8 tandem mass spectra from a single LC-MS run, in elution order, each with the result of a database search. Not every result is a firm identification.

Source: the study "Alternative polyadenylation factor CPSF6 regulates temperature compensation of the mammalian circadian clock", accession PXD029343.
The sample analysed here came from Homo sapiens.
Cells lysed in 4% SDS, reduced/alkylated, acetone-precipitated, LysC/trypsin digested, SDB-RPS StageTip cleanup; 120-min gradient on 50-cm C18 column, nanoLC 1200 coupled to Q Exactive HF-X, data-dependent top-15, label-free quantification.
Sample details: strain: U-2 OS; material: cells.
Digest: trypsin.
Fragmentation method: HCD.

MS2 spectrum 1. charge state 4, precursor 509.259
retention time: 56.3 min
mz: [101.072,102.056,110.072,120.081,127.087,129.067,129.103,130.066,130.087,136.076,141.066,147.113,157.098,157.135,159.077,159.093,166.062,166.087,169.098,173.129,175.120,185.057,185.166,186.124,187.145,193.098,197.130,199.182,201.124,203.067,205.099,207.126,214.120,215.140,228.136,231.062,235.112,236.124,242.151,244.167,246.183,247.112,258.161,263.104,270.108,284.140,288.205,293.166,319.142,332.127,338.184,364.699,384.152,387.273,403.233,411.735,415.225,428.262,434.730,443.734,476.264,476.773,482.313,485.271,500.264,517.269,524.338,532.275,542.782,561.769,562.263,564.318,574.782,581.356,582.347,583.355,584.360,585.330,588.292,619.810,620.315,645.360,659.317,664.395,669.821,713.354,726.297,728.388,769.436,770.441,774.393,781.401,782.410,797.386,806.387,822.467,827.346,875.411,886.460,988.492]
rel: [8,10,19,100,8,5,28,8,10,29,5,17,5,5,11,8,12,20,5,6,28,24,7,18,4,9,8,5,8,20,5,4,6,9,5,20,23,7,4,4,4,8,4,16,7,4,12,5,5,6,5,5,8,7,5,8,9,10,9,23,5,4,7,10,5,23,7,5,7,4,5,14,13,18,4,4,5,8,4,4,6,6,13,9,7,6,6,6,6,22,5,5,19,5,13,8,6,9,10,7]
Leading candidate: HHEALSEALPGDNVGFNVK
Posterior probability: 0.85
Not ruled out: n/a
Ions assigned: 102.056 is E immonium, 110.072 is H immonium, 120.081 is F immonium, 129.103 is y1-H2O, 130.087 is y1-NH3, 147.113 is y1, 246.183 is y2, 564.318 is y5, 588.292 is b5, 875.411 is b8, 988.492 is b9

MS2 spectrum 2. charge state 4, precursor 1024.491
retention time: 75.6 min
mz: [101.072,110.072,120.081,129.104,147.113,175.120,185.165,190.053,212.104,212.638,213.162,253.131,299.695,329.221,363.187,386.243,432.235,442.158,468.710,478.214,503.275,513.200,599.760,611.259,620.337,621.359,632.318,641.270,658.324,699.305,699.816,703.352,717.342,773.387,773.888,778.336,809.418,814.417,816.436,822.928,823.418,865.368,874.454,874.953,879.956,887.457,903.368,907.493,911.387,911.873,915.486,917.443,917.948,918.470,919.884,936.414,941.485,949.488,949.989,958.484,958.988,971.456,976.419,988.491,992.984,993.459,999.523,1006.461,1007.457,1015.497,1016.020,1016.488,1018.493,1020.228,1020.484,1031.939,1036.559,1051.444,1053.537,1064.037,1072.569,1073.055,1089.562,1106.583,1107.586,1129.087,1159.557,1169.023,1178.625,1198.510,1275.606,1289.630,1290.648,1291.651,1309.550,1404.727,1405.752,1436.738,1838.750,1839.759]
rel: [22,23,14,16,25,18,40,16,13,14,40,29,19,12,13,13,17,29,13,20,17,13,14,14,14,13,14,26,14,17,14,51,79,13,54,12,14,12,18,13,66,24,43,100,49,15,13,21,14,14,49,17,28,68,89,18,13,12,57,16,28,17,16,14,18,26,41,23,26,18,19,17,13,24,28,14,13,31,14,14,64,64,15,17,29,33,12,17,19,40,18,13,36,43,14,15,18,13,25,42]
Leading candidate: LVLGTHTSDEQN[Deamidated]HLVIASVQLPNDDAQFDASHYDSEK
Posterior probability: 0.85
Not ruled out: LVLGTHTSDEQ[Deamidated]NHLVIASVQLPNDDAQFDASHYDSEK [0.15]
Ions assigned (top candidate): 101.072 is Q immonium, 110.072 is H immonium, 120.081 is F immonium, 129.104 is y1-H2O, 147.113 is y1, 185.165 is a2, 212.104 is internal-PN, 213.162 is b2, 363.187 is y3, 442.158 is internal-PNDD, 468.710 is y8^2+, 478.214 is y4, 513.200 is internal-PNDDA, 599.760 is y10^2+, 641.270 is y5, 699.305 is y12^2+, 717.342 is b13^2+, 773.888 is b14^2+, 778.336 is y6, 814.417 is b15-H2O^2+, 823.418 is b15^2+, 865.368 is y7, 879.956 is b16^2+, 915.486 is b17^2+, 919.884 is y16^2+, 936.414 is y8, 949.989 is b18-H2O^2+, 958.988 is b18^2+, 971.456 is y35^4+, 976.419 is y17^2+, 999.523 is b19-H2O^2+, 1015.497 is b28^3+, 1020.228 is parent-NH3^4+, 1020.484 is parent-NH3^4+ isotope, 1031.939 is y18-NH3^2+, 1051.444 is y9, 1053.537 is b10, 1064.037 is b20-NH3^2+, 1072.569 is b20^2+, 1129.087 is b21^2+, 1169.023 is y21^2+, 1198.510 is y10, 1309.550 is y11-NH3, 1838.750 is y16, 1839.759 is y16 isotope

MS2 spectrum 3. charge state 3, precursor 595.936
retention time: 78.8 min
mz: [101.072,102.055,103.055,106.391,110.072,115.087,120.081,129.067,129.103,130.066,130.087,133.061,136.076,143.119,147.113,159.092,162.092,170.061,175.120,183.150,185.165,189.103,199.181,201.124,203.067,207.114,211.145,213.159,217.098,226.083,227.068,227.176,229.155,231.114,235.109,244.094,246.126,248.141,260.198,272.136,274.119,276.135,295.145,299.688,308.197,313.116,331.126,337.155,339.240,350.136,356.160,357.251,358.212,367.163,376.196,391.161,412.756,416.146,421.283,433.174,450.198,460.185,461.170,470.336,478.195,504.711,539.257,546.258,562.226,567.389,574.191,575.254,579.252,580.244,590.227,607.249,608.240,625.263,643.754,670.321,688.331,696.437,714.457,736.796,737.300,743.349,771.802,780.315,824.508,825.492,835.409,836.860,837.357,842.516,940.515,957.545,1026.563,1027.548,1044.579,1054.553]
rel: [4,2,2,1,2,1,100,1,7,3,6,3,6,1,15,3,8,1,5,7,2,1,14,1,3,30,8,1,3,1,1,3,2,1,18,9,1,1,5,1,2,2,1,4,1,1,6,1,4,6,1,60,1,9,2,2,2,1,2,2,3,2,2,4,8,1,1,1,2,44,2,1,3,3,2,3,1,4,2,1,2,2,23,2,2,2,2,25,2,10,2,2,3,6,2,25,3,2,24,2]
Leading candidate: LISWYDNEFGYSNR + a sodium ion in place of a proton (+21.982 Da) (site open)
Posterior probability: 0.75
Not ruled out: n/a
Ions assigned: 120.081 is F immonium, 136.076 is Y immonium, 159.092 is W immonium, 175.120 is y1, 199.181 is a2, 227.176 is b2, 272.136 is y2-NH3, 376.196 is y3, 504.711 is y8^2+, 539.257 is y4, 562.226 is y9^2+, 579.252 is y5-NH3, 643.754 is y10^2+, 736.796 is y11^2+, 737.300 is y11^2+ isotope, 743.349 is y6, 771.802 is y12-NH3^2+, 780.315 is y12^2+, 836.860 is y13^2+, 837.357 is y13^2+ isotope

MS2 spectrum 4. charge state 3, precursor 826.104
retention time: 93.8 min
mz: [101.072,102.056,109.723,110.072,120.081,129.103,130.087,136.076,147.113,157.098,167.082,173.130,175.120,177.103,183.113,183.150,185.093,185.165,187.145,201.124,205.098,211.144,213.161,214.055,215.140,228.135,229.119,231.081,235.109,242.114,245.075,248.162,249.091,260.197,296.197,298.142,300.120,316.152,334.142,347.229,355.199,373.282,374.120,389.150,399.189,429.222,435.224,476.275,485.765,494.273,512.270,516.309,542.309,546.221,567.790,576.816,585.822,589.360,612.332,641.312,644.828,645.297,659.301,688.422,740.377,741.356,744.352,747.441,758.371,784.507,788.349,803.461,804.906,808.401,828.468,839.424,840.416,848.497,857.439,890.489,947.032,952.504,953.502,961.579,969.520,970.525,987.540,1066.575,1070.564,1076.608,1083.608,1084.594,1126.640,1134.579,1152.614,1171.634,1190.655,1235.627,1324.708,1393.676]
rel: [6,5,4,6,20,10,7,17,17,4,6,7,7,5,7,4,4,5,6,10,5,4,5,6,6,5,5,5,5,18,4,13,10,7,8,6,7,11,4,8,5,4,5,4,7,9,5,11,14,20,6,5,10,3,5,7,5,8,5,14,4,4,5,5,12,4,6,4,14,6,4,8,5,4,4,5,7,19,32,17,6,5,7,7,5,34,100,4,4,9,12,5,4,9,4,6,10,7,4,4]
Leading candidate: LN[Deamidated]SNTQVVLLSATM[Oxidation]PSDVLEVTK
Posterior probability: 0.90
Not ruled out: n/a
Ions assigned: 101.072 is Q immonium, 102.056 is E immonium, 129.103 is y1-H2O, 130.087 is y1-NH3, 147.113 is y1, 157.098 is internal-PS-CO, 167.082 is internal-PS-H2O, 185.093 is internal-PS, 185.165 is internal-VL-CO, 201.124 is a2, 213.161 is internal-VL, 228.135 is internal-QV, 229.119 is b2, 231.081 is internal-TM[Oxidation]-H2O, 248.162 is y2, 249.091 is internal-TM[Oxidation], 298.142 is b3-H2O, 300.120 is internal-PSD, 316.152 is b3, 347.229 is y3, 399.189 is internal-PSDV, 476.275 is y4, 485.765 is y9-NH3^2+, 494.273 is y9^2+, 512.270 is internal-PSDVL, 567.790 is y10^2+, 589.360 is y5, 644.828 is y12-H2O^2+, 659.301 is b6, 688.422 is y6, 758.371 is b7, 803.461 is y7, 839.424 is b8-H2O, 840.416 is b8-NH3, 857.439 is b8, 890.489 is y8, 952.504 is b9-H2O, 953.502 is b9-NH3, 969.520 is y9-H2O, 970.525 is b9, 987.540 is y9, 1066.575 is b10-NH3, 1083.608 is b10, 1134.579 is y10, 1152.614 is b11-H2O, 1235.627 is y11, 1324.708 is b13-H2O, 1393.676 is y13

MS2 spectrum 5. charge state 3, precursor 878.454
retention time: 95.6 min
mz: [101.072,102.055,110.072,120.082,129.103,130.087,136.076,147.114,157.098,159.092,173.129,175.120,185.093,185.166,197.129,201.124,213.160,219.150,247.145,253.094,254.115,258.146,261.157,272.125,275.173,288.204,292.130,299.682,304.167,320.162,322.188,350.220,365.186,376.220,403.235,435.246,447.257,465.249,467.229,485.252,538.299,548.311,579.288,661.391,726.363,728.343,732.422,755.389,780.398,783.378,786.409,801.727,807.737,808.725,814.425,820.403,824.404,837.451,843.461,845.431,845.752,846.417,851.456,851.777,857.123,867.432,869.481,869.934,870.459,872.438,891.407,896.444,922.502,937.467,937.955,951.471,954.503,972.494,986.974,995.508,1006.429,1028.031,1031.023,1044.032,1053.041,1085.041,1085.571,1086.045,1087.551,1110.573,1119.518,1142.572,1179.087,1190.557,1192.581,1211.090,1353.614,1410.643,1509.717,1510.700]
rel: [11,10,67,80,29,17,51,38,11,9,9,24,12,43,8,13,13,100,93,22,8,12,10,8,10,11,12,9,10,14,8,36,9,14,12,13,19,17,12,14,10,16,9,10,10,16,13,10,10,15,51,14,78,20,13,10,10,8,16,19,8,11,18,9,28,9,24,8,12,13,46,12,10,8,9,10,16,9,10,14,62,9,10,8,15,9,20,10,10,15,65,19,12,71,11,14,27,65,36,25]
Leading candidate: VIHDNFGIVEGLM[Oxidation]TTVHAITATQK and a sodium ion in place of a proton (+21.982 Da), position not fixed by the fragments
Posterior probability: 0.90
Not ruled out: n/a
Ions assigned: 101.072 is Q immonium, 110.072 is H immonium, 120.082 is F immonium, 129.103 is y1-H2O, 130.087 is y1-NH3, 147.114 is y1, 185.166 is a2, 213.160 is b2, 258.146 is y2-NH3, 275.173 is y2, 322.188 is y6-H2O^2+, 350.220 is b3, 376.220 is y3, 435.246 is y8^2+, 447.257 is y4, 465.249 is b4, 548.311 is y5, 579.288 is b5, 661.391 is y6, 726.363 is b6, 732.422 is y7, 755.389 is a7, 783.378 is b7, 807.737 is y22^3+, 824.404 is b15-H2O^2+, 845.431 is y23^3+, 857.123 is parent-CH4SO^3+, 869.481 is y8, 872.438 is parent-H2O^3+, 922.502 is y18-CH4SO^2+, 951.471 is b17^2+, 954.503 is y18^2+, 986.974 is b18^2+, 1028.031 is y19^2+, 1085.041 is y20^2+, 1110.573 is y21-CH4SO^2+, 1142.572 is y21^2+, 1211.090 is y22^2+

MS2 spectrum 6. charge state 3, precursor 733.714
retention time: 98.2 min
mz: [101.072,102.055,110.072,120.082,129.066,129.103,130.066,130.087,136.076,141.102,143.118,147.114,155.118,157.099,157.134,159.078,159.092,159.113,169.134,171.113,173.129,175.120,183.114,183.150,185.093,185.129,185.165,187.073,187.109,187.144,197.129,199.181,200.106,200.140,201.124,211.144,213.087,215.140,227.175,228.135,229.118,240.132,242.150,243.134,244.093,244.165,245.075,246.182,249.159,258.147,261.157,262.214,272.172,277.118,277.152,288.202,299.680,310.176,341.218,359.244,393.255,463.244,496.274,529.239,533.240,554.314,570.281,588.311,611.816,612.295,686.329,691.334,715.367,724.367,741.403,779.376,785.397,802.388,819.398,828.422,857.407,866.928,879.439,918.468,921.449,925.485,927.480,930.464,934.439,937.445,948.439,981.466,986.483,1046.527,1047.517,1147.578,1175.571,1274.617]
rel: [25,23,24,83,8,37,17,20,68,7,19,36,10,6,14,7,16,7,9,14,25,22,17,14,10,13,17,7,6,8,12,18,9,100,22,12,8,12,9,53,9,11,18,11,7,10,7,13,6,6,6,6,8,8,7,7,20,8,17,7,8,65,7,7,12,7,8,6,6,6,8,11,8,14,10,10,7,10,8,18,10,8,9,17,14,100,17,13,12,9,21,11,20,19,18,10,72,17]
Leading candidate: NIIQQAIDAGEVPSYNAFVK plus a sodium ion in place of a proton (+21.982 Da), site not determined
Posterior probability: 0.90
Not ruled out: n/a
Ions assigned: 101.072 is Q immonium, 102.055 is E immonium, 120.082 is F immonium, 129.066 is internal-AG, 129.103 is y1-H2O, 130.087 is y1-NH3, 136.076 is Y immonium, 147.114 is y1, 157.099 is internal-PS-CO, 157.134 is internal-AI-CO, 159.078 is internal-GE-CO, 185.093 is internal-PS, 185.129 is internal-AI, 187.073 is internal-GE, 197.129 is y3^2+, 199.181 is internal-II-CO, 200.106 is internal-QA, 200.140 is a2, 201.124 is internal-EV-CO, 227.175 is internal-II, 228.135 is b2, 229.118 is internal-EV, 242.150 is internal-IQ, 246.182 is y2, 341.218 is b3, 393.255 is y3, 463.244 is y8^2+, 533.240 is internal-PSYNA, 724.367 is y6-NH3, 741.403 is y6, 828.422 is y7, 857.407 is y16-NH3^2+, 918.468 is b8, 921.449 is y17-NH3^2+, 925.485 is y8, 1046.527 is b10, 1147.578 is a11, 1175.571 is b11

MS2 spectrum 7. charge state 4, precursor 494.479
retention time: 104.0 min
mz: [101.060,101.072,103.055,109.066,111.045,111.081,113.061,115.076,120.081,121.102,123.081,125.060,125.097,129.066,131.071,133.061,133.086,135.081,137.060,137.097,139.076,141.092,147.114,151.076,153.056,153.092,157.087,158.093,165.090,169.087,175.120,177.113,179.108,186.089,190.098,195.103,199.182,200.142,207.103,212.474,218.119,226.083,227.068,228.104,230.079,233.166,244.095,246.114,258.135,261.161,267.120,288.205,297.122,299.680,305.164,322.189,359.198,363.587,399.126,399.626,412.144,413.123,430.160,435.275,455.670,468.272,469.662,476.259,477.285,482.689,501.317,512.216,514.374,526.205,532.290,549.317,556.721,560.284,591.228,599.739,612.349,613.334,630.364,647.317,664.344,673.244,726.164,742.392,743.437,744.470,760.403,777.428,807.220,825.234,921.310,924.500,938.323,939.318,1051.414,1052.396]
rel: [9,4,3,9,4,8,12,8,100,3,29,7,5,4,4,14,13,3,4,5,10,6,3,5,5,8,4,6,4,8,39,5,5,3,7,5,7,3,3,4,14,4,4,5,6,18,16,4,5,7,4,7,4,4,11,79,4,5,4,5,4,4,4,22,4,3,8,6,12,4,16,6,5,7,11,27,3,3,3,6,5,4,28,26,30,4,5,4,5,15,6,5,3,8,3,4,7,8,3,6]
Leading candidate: DQEGQDVLLFIDNIFR with an iron(III) ion in place of three protons (+52.911 Da); the site is not settled
Posterior probability: 0.90
Not ruled out: n/a
Ions assigned: 101.072 is Q immonium, 120.081 is F immonium, 158.093 is y1-NH3, 175.120 is y1, 186.089 is internal-GQ, 226.083 is b2-H2O, 227.068 is b2-NH3, 230.079 is internal-DN, 233.166 is internal-LF-CO, 244.095 is b2, 261.161 is internal-LF, 305.164 is y2-NH3, 322.189 is y2, 412.144 is b4-H2O, 430.160 is b4, 435.275 is y3, 532.290 is y4-NH3, 549.317 is y4, 647.317 is y5-NH3, 664.344 is y5, 726.164 is b6, 760.403 is y6-NH3, 777.428 is y6, 807.220 is b7-H2O, 825.234 is b7, 924.500 is y7, 938.323 is b8, 939.318 is b8 isotope, 1051.414 is b9

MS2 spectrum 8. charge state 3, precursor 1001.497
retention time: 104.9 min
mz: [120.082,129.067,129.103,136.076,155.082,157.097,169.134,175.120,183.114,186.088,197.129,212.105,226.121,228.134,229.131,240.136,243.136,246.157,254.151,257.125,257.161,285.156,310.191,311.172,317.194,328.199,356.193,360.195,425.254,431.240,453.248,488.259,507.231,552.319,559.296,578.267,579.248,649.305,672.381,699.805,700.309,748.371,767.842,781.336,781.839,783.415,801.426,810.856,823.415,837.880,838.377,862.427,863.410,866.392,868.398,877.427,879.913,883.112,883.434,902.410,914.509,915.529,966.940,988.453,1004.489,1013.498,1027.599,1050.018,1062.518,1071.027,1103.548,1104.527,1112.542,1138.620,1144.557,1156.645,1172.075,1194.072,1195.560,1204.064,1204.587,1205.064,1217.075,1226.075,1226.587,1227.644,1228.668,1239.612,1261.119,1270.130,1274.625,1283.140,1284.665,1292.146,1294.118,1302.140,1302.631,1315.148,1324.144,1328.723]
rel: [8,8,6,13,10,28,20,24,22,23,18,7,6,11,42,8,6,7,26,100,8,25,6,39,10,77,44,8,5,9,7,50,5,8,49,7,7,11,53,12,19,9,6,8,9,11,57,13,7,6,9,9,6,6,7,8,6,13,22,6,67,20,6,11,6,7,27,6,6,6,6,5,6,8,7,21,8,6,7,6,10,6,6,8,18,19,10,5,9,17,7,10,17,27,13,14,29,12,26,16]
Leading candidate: VGAGAPVYM[Oxidation]AAVLEYLTAEILELAGNAAR and an iron(III) ion in place of three protons (+52.911 Da), position not fixed by the fragments
Posterior probability: 0.90
Not ruled out: n/a
Ions assigned: 129.067 is internal-GA, 129.103 is a2, 136.076 is Y immonium, 157.097 is b2, 169.134 is internal-PV-CO, 175.120 is y1, 186.088 is internal-NA, 197.129 is internal-PV, 226.121 is internal-GAP, 228.134 is b3, 229.131 is y2-NH3, 243.136 is internal-EI, 246.157 is y2, 257.125 is internal-NAA, 257.161 is a4, 285.156 is b4, 317.194 is y3, 328.199 is a5, 356.193 is b5, 360.195 is internal-PVY, 425.254 is a6, 431.240 is y4, 453.248 is b6, 488.259 is y5, 507.231 is internal-PVYM[Oxidation], 552.319 is b7, 559.296 is y6, 578.267 is internal-PVYM[Oxidation]A, 649.305 is internal-PVYM[Oxidation]AA, 672.381 is y7, 783.415 is y8-H2O, 801.426 is y8, 862.427 is b9, 914.509 is y9, 1004.489 is b11, 1027.599 is y10, 1062.518 is y20-NH3^2+, 1071.027 is y20^2+, 1103.548 is b12, 1112.542 is y21-CH4SO^2+, 1138.620 is y11-H2O, 1144.557 is y21^2+, 1156.645 is y11, 1217.075 is y22-H2O^2+, 1226.075 is y22^2+, 1226.587 is y22^2+ isotope, 1292.146 is y24-CH4SO^2+, 1315.148 is y24-H2O^2+, 1324.144 is y24^2+, 1328.723 is y13